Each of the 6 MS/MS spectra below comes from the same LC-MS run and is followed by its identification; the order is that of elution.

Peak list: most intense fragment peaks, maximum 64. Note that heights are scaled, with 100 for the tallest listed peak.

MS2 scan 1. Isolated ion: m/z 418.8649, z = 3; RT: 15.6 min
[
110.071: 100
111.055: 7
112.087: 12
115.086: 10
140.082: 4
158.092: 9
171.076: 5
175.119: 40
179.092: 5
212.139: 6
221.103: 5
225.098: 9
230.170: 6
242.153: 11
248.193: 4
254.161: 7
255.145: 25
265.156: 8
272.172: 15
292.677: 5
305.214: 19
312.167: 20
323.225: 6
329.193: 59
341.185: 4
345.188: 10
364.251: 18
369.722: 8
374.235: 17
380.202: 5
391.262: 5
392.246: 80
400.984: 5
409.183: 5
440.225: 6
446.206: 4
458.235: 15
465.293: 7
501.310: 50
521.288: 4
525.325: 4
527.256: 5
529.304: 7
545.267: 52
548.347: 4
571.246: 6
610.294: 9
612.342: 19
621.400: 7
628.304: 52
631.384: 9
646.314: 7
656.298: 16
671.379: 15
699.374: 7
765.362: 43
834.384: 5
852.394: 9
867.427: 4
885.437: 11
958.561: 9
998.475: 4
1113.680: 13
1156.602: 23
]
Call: (tmtpro)-SHT(ph)SEGPR
Conf.: 0.95
Other candidates: -
Chemical formula: C42[13C]7H81N14[15N]2O20P | Share of listed intensity explained: 69% | Protein match: Protein NDRG1 (Ndrg1, Q62433) | Protein's organism: Mus musculus | Measured neutral mass: 1253.573 Da
Peak labels:
[
110.071: 100 "imm. H"
111.055: 7 "?"
112.087: 12 "imm. R-NH3"
115.086: 10 "?"
140.082: 4 "?"
158.092: 9 "y_1-NH3"
171.076: 5 "?"
175.119: 40 "y_1"
179.092: 5 "?"
212.139: 6 "?"
221.103: 5 "?"
225.098: 9 "?"
230.170: 6 "?"
242.153: 11 "?"
248.193: 4 "?"
254.161: 7 "y_2-H2O"
255.145: 25 "y_2-NH3"
265.156: 8 "b_2²⁺"
272.172: 15 "y_2"
292.677: 5 "?"
305.214: 19 "whole tag"
312.167: 20 "y_3-NH3"
323.225: 6 "?"
329.193: 59 "y_3"
341.185: 4 "?"
345.188: 10 "?"
364.251: 18 "a_1"
369.722: 8 "?"
374.235: 17 "?"
380.202: 5 "?"
391.262: 5 "?"
392.246: 80 "b_1"
400.984: 5 "?"
409.183: 5 "?"
440.225: 6 "y_4-H2O"
446.206: 4 "?"
458.235: 15 "y_4"
465.293: 7 "?"
501.310: 50 "a_2"
521.288: 4 "?"
525.325: 4 "?"
527.256: 5 "y_5-H2O"
529.304: 7 "b_2"
545.267: 52 "y_5"
548.347: 4 "?"
571.246: 6 "?"
610.294: 9 "?"
612.342: 19 "b_3-H3PO4"
621.400: 7 "?"
628.304: 52 "y_6-H3PO4"
631.384: 9 "?"
646.314: 7 "?"
656.298: 16 "?"
671.379: 15 "?"
699.374: 7 "b_4-H3PO4"
765.362: 43 "y_7-H3PO4"
834.384: 5 "?"
852.394: 9 "?"
867.427: 4 "?"
885.437: 11 "b_6-H3PO4"
958.561: 9 "?"
998.475: 4 "?"
1113.680: 13 "?"
1156.602: 23 "?"
]

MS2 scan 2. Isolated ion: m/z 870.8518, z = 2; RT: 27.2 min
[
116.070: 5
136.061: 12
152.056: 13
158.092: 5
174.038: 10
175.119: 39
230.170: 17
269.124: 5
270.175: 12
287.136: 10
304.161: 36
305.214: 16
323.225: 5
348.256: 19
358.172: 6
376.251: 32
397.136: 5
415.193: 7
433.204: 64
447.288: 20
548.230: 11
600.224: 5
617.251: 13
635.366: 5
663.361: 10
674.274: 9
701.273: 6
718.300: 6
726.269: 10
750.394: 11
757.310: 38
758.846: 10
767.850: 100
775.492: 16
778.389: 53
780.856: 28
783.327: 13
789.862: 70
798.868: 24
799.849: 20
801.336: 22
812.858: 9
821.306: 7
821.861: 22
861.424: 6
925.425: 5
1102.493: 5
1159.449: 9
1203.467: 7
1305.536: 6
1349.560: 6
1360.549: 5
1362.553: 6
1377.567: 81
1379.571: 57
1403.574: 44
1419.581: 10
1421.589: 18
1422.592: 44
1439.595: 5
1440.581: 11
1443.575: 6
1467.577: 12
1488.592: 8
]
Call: (tmtpro)-AASEDM(ox)TS(ph)DEER
Conf.: 0.90
Other candidates: (tmtpro)-AASEDM(ox)T(ph)SDEER - 0.10
Chemical formula: C58[13C]7H107N16[15N]2O33PS | Share of listed intensity explained: 32% | Protein match: Protein capicua homolog (Cic, Q924A2) | Protein's organism: Mus musculus | Measured neutral mass: 1739.689 Da
Peak labels (best match):
[
116.070: 5 "?"
136.061: 12 "?"
152.056: 13 "?"
158.092: 5 "y_1-NH3"
174.038: 10 "?"
175.119: 39 "y_1"
230.170: 17 "?"
269.124: 5 "?"
270.175: 12 "?"
287.136: 10 "y_2-NH3"
304.161: 36 "y_2"
305.214: 16 "whole tag"
323.225: 5 "?"
348.256: 19 "a_1"
358.172: 6 "?"
376.251: 32 "b_1"
397.136: 5 "?"
415.193: 7 "y_3-H2O"
433.204: 64 "y_3"
447.288: 20 "b_2"
548.230: 11 "y_4"
600.224: 5 "?"
617.251: 13 "y_5-H3PO4"
635.366: 5 "a_4"
663.361: 10 "b_4"
674.274: 9 "?"
701.273: 6 "?"
718.300: 6 "y_6-H3PO4"
726.269: 10 "?"
750.394: 11 "a_5"
757.310: 38 "?"
758.846: 10 "?"
767.850: 100 "?"
775.492: 16 "?"
778.389: 53 "b_5"
780.856: 28 "?"
783.327: 13 "?"
789.862: 70 "?"
798.868: 24 "?"
799.849: 20 "?"
801.336: 22 "?"
812.858: 9 "?"
821.306: 7 "?"
821.861: 22 "precursor-H3PO4²⁺"
861.424: 6 "b_6-CH4SO"
925.425: 5 "b_6"
1102.493: 5 "?"
1159.449: 9 "?"
1203.467: 7 "?"
1305.536: 6 "?"
1349.560: 6 "?"
1360.549: 5 "?"
1362.553: 6 "?"
1377.567: 81 "?"
1379.571: 57 "?"
1403.574: 44 "?"
1419.581: 10 "?"
1421.589: 18 "?"
1422.592: 44 "?"
1439.595: 5 "?"
1440.581: 11 "?"
1443.575: 6 "?"
1467.577: 12 "?"
1488.592: 8 "?"
]

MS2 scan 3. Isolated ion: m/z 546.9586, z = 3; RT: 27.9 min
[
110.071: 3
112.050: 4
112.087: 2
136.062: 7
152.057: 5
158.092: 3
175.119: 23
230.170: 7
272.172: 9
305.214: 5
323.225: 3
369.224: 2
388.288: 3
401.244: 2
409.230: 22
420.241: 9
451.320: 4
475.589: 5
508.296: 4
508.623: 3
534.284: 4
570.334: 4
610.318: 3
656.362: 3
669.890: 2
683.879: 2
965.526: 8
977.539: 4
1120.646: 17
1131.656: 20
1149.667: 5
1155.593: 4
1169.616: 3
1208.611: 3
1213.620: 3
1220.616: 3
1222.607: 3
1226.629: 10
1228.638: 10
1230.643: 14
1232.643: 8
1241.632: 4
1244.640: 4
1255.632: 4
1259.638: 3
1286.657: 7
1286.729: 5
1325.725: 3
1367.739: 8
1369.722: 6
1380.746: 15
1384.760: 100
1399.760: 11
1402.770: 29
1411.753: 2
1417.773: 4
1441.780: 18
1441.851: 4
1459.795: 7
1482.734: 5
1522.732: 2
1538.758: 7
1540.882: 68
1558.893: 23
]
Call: (tmtpro)-DGGPK(tmtpro)S(ph)PHR
Conf.: 0.90
Other candidates: -
Chemical formula: C55[13C]14H114N17[15N]4O22P | Share of listed intensity explained: 15% | Protein match: Cdc42 effector protein 4 (Cdc42ep4, Q9JM96) | Protein's organism: Mus musculus | Measured neutral mass: 1637.854 Da
Peak labels:
[
110.071: 3 "imm. H"
112.050: 4 "?"
112.087: 2 "imm. R-NH3"
136.062: 7 "?"
152.057: 5 "?"
158.092: 3 "y_1-NH3"
175.119: 23 "y_1"
230.170: 7 "?"
272.172: 9 "?"
305.214: 5 "whole tag"
323.225: 3 "?"
369.224: 2 "?"
388.288: 3 "?"
401.244: 2 "?"
409.230: 22 "y_3"
420.241: 9 "b_1"
451.320: 4 "?"
475.589: 5 "?"
508.296: 4 "?"
508.623: 3 "?"
534.284: 4 "b_3"
570.334: 4 "?"
610.318: 3 "y_8²⁺"
656.362: 3 "?"
669.890: 2 "?"
683.879: 2 "?"
965.526: 8 "?"
977.539: 4 "?"
1120.646: 17 "?"
1131.656: 20 "?"
1149.667: 5 "?"
1155.593: 4 "?"
1169.616: 3 "?"
1208.611: 3 "?"
1213.620: 3 "b_6-NH3"
1220.616: 3 "?"
1222.607: 3 "?"
1226.629: 10 "?"
1228.638: 10 "?"
1230.643: 14 "b_6"
1232.643: 8 "?"
1241.632: 4 "?"
1244.640: 4 "?"
1255.632: 4 "?"
1259.638: 3 "?"
1286.657: 7 "?"
1286.729: 5 "?"
1325.725: 3 "?"
1367.739: 8 "?"
1369.722: 6 "?"
1380.746: 15 "?"
1384.760: 100 "?"
1399.760: 11 "?"
1402.770: 29 "?"
1411.753: 2 "?"
1417.773: 4 "?"
1441.780: 18 "?"
1441.851: 4 "?"
1459.795: 7 "?"
1482.734: 5 "?"
1522.732: 2 "?"
1538.758: 7 "?"
1540.882: 68 "?"
1558.893: 23 "?"
]

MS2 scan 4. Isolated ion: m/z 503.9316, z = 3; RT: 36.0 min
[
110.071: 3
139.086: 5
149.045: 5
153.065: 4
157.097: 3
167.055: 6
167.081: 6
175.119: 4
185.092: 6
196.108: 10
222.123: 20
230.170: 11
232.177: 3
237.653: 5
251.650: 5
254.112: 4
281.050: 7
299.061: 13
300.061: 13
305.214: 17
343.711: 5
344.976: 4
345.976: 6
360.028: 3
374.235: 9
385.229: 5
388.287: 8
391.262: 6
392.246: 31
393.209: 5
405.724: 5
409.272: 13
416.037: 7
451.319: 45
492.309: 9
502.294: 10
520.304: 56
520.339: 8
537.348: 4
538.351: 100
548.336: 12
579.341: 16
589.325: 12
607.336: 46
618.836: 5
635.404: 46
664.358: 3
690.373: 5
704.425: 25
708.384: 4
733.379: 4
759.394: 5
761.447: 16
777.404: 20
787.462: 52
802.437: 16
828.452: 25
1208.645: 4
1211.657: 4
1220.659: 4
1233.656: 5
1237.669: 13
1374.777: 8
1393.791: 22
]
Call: (tmtpro)-SQSTS(ph)PSK(tmtpro)
Conf.: 0.99
Other candidates: -
Chemical formula: C48[13C]14H107N12[15N]4O24P | Share of listed intensity explained: 54% | Protein match: Splicing factor, suppressor of white-apricot homolog (Sfswap, Q3USH5) | Protein's organism: Mus musculus | Measured neutral mass: 1508.773 Da
Peak labels:
[
110.071: 3 "?"
139.086: 5 "?"
149.045: 5 "?"
153.065: 4 "?"
157.097: 3 "PS-CO internal"
167.055: 6 "?"
167.081: 6 "PS-H2O internal"
175.119: 4 "?"
185.092: 6 "PS internal"
196.108: 10 "?"
222.123: 20 "?"
230.170: 11 "?"
232.177: 3 "?"
237.653: 5 "?"
251.650: 5 "?"
254.112: 4 "?"
281.050: 7 "?"
299.061: 13 "?"
300.061: 13 "?"
305.214: 17 "whole tag"
343.711: 5 "?"
344.976: 4 "?"
345.976: 6 "?"
360.028: 3 "?"
374.235: 9 "?"
385.229: 5 "?"
388.287: 8 "?"
391.262: 6 "?"
392.246: 31 "b_1"
393.209: 5 "?"
405.724: 5 "?"
409.272: 13 "?"
416.037: 7 "?"
451.319: 45 "y_1"
492.309: 9 "a_2"
502.294: 10 "b_2-H2O"
520.304: 56 "b_2"
520.339: 8 "y_2-H2O"
537.348: 4 "?"
538.351: 100 "y_2"
548.336: 12 "?"
579.341: 16 "a_3"
589.325: 12 "b_3-H2O"
607.336: 46 "b_3"
618.836: 5 "?"
635.404: 46 "y_3"
664.358: 3 "?"
690.373: 5 "b_4-H2O"
704.425: 25 "y_4-H3PO4"
708.384: 4 "b_4"
733.379: 4 "?"
759.394: 5 "?"
761.447: 16 "?"
777.404: 20 "b_5-H3PO4"
787.462: 52 "?"
802.437: 16 "?"
828.452: 25 "?"
1208.645: 4 "?"
1211.657: 4 "?"
1220.659: 4 "?"
1233.656: 5 "?"
1237.669: 13 "?"
1374.777: 8 "?"
1393.791: 22 "?"
]

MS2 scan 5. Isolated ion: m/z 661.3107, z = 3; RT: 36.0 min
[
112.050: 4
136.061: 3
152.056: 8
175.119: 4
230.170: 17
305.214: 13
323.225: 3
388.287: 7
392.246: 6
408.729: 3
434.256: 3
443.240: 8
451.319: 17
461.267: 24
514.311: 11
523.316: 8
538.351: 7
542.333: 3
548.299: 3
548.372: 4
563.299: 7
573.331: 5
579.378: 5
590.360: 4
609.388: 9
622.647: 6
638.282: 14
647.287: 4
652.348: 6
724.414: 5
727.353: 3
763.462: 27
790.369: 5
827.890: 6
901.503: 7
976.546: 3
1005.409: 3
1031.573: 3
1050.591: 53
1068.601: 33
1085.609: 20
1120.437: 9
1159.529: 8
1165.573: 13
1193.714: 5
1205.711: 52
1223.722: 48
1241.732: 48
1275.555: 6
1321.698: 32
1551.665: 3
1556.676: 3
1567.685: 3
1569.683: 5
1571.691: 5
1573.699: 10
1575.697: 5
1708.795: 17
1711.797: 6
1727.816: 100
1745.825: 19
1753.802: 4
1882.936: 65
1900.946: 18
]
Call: (tmtpro)-ERPES(ph)C(cam)DDASK(tmtpro)
Conf.: 0.90
Other candidates: -
Chemical formula: C65[13C]14H131N18[15N]4O32PS | Share of listed intensity explained: 11% | Protein match: Neuron navigator 1 (Nav1, Q8CH77) | Protein's organism: Mus musculus | Measured neutral mass: 1980.910 Da
Peak labels:
[
112.050: 4 "?"
136.061: 3 "?"
152.056: 8 "?"
175.119: 4 "?"
230.170: 17 "?"
305.214: 13 "whole tag"
323.225: 3 "?"
388.287: 7 "?"
392.246: 6 "?"
408.729: 3 "b_4²⁺"
434.256: 3 "b_1"
443.240: 8 "b_5-H3PO4²⁺"
451.319: 17 "y_1"
461.267: 24 "?"
514.311: 11 "?"
523.316: 8 "?"
538.351: 7 "y_2"
542.333: 3 "?"
548.299: 3 "?"
548.372: 4 "?"
563.299: 7 "?"
573.331: 5 "b_2-NH3"
579.378: 5 "?"
590.360: 4 "b_2"
609.388: 9 "y_3"
622.647: 6 "?"
638.282: 14 "b_8-H3PO4²⁺"
647.287: 4 "?"
652.348: 6 "?"
724.414: 5 "y_4"
727.353: 3 "?"
763.462: 27 "?"
790.369: 5 "?"
827.890: 6 "?"
901.503: 7 "?"
976.546: 3 "?"
1005.409: 3 "?"
1031.573: 3 "?"
1050.591: 53 "?"
1068.601: 33 "?"
1085.609: 20 "?"
1120.437: 9 "?"
1159.529: 8 "?"
1165.573: 13 "?"
1193.714: 5 "?"
1205.711: 52 "?"
1223.722: 48 "?"
1241.732: 48 "?"
1275.555: 6 "b_8-H3PO4"
1321.698: 32 "?"
1551.665: 3 "?"
1556.676: 3 "?"
1567.685: 3 "?"
1569.683: 5 "?"
1571.691: 5 "?"
1573.699: 10 "?"
1575.697: 5 "?"
1708.795: 17 "?"
1711.797: 6 "?"
1727.816: 100 "?"
1745.825: 19 "?"
1753.802: 4 "?"
1882.936: 65 "?"
1900.946: 18 "?"
]

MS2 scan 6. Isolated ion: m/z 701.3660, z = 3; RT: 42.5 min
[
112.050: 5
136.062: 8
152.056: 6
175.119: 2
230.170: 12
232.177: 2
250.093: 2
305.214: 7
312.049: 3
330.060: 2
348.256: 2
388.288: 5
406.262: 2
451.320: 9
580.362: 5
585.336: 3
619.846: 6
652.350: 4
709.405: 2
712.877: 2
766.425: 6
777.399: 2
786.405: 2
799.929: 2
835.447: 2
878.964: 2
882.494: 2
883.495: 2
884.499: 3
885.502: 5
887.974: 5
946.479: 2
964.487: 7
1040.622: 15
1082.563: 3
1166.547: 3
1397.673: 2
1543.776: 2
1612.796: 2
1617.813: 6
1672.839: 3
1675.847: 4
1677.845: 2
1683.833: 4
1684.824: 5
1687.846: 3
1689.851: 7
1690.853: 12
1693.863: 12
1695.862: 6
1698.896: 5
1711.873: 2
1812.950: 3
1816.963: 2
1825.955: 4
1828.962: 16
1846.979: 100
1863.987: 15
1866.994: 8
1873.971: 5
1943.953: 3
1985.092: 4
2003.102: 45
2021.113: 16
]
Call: (tmtpro)-TK(tmtpro)SDES(ph)GEEK(tmtpro)
Conf.: 0.90
Other candidates: -
Chemical formula: C67[13C]21H148N15[15N]6O34P | Share of listed intensity explained: 16% | Protein match: La-related protein 1 (Larp1, Q6ZQ58) | Protein's organism: Mus musculus | Measured neutral mass: 2101.076 Da
Peak labels:
[
112.050: 5 "?"
136.062: 8 "?"
152.056: 6 "?"
175.119: 2 "?"
230.170: 12 "?"
232.177: 2 "?"
250.093: 2 "?"
305.214: 7 "whole tag"
312.049: 3 "?"
330.060: 2 "?"
348.256: 2 "?"
388.288: 5 "?"
406.262: 2 "b_1"
451.320: 9 "y_1"
580.362: 5 "y_2"
585.336: 3 "b_5²⁺"
619.846: 6 "b_6-H3PO4²⁺"
652.350: 4 "?"
709.405: 2 "y_3"
712.877: 2 "b_8-H3PO4²⁺"
766.425: 6 "y_4"
777.399: 2 "b_9-H3PO4²⁺"
786.405: 2 "?"
799.929: 2 "y_9-H3PO4²⁺"
835.447: 2 "y_5-H3PO4"
878.964: 2 "?"
882.494: 2 "?"
883.495: 2 "?"
884.499: 3 "?"
885.502: 5 "?"
887.974: 5 "?"
946.479: 2 "?"
964.487: 7 "y_6-H3PO4"
1040.622: 15 "b_4"
1082.563: 3 "?"
1166.547: 3 "y_8-H3PO4"
1397.673: 2 "?"
1543.776: 2 "?"
1612.796: 2 "?"
1617.813: 6 "?"
1672.839: 3 "?"
1675.847: 4 "?"
1677.845: 2 "?"
1683.833: 4 "?"
1684.824: 5 "?"
1687.846: 3 "?"
1689.851: 7 "?"
1690.853: 12 "?"
1693.863: 12 "?"
1695.862: 6 "?"
1698.896: 5 "?"
1711.873: 2 "?"
1812.950: 3 "?"
1816.963: 2 "?"
1825.955: 4 "?"
1828.962: 16 "?"
1846.979: 100 "?"
1863.987: 15 "?"
1866.994: 8 "?"
1873.971: 5 "?"
1943.953: 3 "?"
1985.092: 4 "?"
2003.102: 45 "?"
2021.113: 16 "?"
]

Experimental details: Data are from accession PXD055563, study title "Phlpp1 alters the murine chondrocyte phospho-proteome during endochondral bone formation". The origin of the sample is Mus musculus. Cell lysis in SDS/TEAB, S-trap trypsin digestion, TMTpro labelling, basic pH fractionation into 12 concatenated fractions; part analysed as total proteome, rest Fe-NTA phosphopeptide enriched; nanoLC C18 120 min gradient, Orbitrap Eclipse DDA. The digesting enzyme was trypsin.